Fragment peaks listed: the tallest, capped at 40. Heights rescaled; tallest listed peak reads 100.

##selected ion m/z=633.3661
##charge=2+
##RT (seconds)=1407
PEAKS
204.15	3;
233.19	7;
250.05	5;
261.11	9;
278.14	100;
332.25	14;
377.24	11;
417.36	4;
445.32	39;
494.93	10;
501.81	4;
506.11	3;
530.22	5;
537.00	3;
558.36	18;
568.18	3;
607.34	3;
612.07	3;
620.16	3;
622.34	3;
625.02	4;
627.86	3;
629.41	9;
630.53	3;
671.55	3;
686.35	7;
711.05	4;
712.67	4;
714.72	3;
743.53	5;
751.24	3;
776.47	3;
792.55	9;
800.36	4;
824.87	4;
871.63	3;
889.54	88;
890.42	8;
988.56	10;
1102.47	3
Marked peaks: 204.15 -> y2, 250.05 -> a2, 261.11 -> b2-NH3, 278.14 -> b2, 332.25 -> y3, 377.24 -> b3, 445.32 -> y4, 494.93 -> y9++, 558.36 -> y5, 629.41 -> y6, 630.53 -> y6 M+1, 792.55 -> y7, 871.63 -> y8-H2O, 889.54 -> y8, 890.42 -> y8 M+1, 988.56 -> y9
Peptide call: YNVPYAIIKGK (0.99)
Molecular formula: C61H96N14O15 | Backbone bonds with an ion: 8 of 10 | Protein match: Large ribosomal subunit protein eL8 (rpl-7A, Q966C6) | Residues: 178-188 | Organism: Caenorhabditis elegans | Neutral mass: 1264.718 Da

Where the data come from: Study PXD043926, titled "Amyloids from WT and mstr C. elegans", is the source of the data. organism=Caenorhabditis elegans. Cleaved with trypsin. The peptide ions were fragmented by HCD; the mass spectrometer was Orbitrap Fusion Lumos. Expect fragment mass errors of up to 0.5 m/z.